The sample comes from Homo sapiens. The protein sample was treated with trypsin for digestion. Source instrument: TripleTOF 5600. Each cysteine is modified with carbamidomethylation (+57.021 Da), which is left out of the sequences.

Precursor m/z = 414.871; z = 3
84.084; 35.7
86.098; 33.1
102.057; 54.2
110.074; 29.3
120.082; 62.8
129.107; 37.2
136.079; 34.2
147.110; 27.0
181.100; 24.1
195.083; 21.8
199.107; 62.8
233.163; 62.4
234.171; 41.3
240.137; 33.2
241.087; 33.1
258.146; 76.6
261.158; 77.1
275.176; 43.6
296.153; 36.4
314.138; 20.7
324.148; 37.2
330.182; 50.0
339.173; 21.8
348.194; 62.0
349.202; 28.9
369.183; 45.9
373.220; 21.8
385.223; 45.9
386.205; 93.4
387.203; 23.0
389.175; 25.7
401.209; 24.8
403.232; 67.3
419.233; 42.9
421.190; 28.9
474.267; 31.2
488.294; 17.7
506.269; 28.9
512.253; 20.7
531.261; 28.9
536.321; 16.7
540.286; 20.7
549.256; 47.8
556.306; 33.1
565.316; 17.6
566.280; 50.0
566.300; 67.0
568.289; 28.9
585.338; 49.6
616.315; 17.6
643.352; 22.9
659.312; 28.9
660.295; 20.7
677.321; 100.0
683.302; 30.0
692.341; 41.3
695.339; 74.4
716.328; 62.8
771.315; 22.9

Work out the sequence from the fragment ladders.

Converting the precursor at m/z 414.871 (3+) to neutral mass gives 1241.591 Da.

y series, C-terminal end first, starting from the mass of water plus a proton (19.018):
y1 147.110: +128.092 = K
y2 275.176: +128.066 = Q
y3 403.232: +128.056 = Q
y4 566.300: +163.068 = Y
y5 695.339: +129.039 = E
Delta mass, final y ion to intact peptide (MH+): 547.26 = an open gap

Stepping through the b ions from the N-terminus, beginning from a proton (1.007):
b2 261.158: +260.151 = maybe F + L/I; order not shown
b3 348.194: +87.036 = S
b4 419.233: +71.039 = A
b6 677.321: +258.088 = a mass that would fit E + E

The complement of y 695.339 lies 129.03 from b 419.233: E

Partial sequence: <gap 260.151>SAEEYQQK.

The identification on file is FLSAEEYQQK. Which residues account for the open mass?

260.151 Da is FL, whose residues add up to 260.152.
Peptide mass: 1241.593 Da (calculated).

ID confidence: confident, 99%
Fragment ions: 86.098 (imm(L/I)) | 102.057 (imm(E)) | 120.082 (imm(F)) | 136.079 (imm(Y)) | 147.110 (y1) | 233.163 (a2) | 258.146 (y2-NH3) | 261.158 (b2) | 275.176 (y2) | 330.182 (b3-H2O) | 339.173 (y5-H2O(2+)) | 348.194 (b3) | 385.223 (y3-H2O) | 386.205 (y3-NH3) | 401.209 (internal LSAE) | 403.232 (y3) | 419.233 (b4) | 566.300 (y4) | 659.312 (b6-H2O) | 677.321 (b6) | 695.339 (y5)